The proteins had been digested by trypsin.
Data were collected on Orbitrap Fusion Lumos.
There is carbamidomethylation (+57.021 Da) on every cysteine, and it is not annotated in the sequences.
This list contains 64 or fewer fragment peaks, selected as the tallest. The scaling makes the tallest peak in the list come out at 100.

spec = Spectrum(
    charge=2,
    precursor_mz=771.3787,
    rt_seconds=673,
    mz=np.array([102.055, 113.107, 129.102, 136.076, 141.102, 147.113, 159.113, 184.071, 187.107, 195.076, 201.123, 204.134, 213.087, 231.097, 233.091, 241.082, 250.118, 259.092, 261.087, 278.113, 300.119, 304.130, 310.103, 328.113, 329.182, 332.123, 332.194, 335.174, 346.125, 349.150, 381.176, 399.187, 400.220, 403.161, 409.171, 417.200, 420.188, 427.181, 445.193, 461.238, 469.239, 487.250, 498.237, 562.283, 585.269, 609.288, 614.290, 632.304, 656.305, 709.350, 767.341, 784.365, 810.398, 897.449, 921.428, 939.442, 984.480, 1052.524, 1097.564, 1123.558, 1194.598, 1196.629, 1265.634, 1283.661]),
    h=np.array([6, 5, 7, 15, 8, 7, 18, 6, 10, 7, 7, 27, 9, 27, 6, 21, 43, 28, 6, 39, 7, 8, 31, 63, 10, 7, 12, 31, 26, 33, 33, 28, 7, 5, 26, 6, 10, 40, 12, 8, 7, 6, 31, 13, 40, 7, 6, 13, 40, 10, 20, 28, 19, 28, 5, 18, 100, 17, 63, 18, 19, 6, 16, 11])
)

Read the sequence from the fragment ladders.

At charge 2+, a precursor m/z of 771.3787 gives a neutral mass of 1540.743 Da.

y ladder from the C-terminus, baseline water + proton = 19.018:
y1 147.113: +128.095 = K
y2 204.134: +57.021 = G
y3 335.174: +131.040 = M
y4 498.237: +163.063 = Y
y5 585.269: +87.032 = S
y6 656.305: +71.036 = A
y7 784.365: +128.060 = Q
y8 897.449: +113.084 = L/I
y9 984.480: +87.031 = S
y10 1097.564: +113.084 = L/I
y11 1196.629: +99.065 = V
y12 1283.661: +87.032 = S
Subtracting the last y ion from MH+: 258.09 = possibly E + E

The b ladder begins at 1.007 (a proton) and is read from the N-terminus:
b2 259.092: +258.085 = possibly E + E
b3 346.125: +87.033 = S
b4 445.193: +99.068 = V

That gives [258.085]SVLSLQASYMGK; these steps do not settle the rest. Leu and Ile weigh the same, so both are written L.

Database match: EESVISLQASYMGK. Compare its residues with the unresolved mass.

258.085 Da is EE, whose residues add up to 258.085.
Peptide mass: 1540.744 Da (calculated).

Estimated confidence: confident, 99%
What each peak is: 102.055: a1; 129.102: y1-H2O; 136.076: Imm-Y; 147.113: y1; 187.107: y2-NH3; 201.123: internal-IS; 204.134: y2; 231.097: a2; 241.082: b2-H2O; 259.092: b2; 328.113: b3-H2O; 329.182: internal-SLQ; 335.174: y3; 346.125: b3; 400.220: internal-SLQA; 417.200: a4; 427.181: b4-H2O; 445.193: b4; 498.237: y4; 585.269: y5; 656.305: y6; 767.341: y7-NH3; 784.365: y7; 897.449: y8; 984.480: y9; 1097.564: y10; 1196.629: y11; 1283.661: y12